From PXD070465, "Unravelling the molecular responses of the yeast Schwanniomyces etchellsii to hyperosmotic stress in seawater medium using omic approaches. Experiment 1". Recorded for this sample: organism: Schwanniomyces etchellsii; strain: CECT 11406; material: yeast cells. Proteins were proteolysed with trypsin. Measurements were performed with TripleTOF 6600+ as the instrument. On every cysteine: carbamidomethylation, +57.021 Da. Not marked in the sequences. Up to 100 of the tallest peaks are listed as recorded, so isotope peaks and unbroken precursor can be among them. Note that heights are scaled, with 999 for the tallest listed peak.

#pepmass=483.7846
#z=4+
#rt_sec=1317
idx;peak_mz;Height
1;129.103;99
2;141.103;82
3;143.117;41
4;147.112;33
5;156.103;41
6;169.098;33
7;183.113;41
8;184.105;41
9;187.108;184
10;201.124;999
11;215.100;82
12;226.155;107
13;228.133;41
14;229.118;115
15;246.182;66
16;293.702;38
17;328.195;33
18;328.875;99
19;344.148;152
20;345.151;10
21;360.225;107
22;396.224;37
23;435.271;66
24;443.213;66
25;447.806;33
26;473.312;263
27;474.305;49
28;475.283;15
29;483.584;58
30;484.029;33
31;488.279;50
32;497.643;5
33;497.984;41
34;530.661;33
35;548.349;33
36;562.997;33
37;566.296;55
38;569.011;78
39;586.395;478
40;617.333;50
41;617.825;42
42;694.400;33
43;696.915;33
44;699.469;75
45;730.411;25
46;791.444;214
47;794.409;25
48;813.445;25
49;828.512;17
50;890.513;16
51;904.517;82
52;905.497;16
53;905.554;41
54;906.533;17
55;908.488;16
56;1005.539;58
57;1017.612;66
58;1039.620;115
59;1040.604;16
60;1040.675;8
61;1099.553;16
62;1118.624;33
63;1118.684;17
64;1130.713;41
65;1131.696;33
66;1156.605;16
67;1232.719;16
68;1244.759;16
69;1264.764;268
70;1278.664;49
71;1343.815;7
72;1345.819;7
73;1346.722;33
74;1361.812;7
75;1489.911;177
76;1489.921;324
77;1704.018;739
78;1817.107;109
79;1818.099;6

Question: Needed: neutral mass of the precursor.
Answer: 1931.109 Da; that is (m/z − 1.00728) times 4.

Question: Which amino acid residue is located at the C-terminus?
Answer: Lysine, written K.

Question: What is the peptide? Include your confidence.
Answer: DIDVPKPKPNEILINVK
Assignment confidence: 99%

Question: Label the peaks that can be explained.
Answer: 129.103 -> y1-H2O; 147.112 -> y1; 201.124 -> a2; 226.155 -> int. PK; 228.133 -> int. IN; 229.118 -> b2; 246.182 -> y2; 293.702 -> y5^2; 344.148 -> b3; 345.151 -> b3 isotope; 360.225 -> y3; 443.213 -> b4; 473.312 -> y4; 562.997 -> b15^3; 566.296 -> int. PKPNE; 586.395 -> y5; 617.333 -> b11^2; 699.469 -> y6; 730.411 -> b13^2; 828.512 -> y7; 1039.620 -> y9; 1264.764 -> y11; 1346.722 -> b12; 1489.911 -> y13; 1704.018 -> y15; 1817.107 -> y16; 1818.099 -> y16 isotope

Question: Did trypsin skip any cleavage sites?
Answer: Zero missed sites.

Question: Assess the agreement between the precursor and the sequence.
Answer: Error in ppm: +0.1 (calculated m/z 483.7846).

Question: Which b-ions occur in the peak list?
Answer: b2, b3, b4, b11, b12, b13 and b15.